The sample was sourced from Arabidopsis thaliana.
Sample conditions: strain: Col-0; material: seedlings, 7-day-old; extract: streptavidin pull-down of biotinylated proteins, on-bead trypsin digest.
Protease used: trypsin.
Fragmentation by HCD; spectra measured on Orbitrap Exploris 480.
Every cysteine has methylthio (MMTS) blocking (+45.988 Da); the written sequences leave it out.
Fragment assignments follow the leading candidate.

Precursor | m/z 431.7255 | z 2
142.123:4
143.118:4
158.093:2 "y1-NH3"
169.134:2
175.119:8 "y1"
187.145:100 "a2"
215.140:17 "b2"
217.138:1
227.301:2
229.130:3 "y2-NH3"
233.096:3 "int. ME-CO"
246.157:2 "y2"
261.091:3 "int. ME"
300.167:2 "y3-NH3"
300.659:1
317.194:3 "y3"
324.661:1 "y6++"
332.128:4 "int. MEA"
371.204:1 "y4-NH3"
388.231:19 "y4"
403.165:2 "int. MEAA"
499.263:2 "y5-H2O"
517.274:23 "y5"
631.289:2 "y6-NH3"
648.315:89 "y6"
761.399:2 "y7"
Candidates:
#1 TIMEAAAR: 99%
Chemical formula: C35H63N11O12S
Precursor error: -1.6 ppm
Backbone bonds with an ion: 7 of 7
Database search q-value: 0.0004
Residues the ladder does not order: none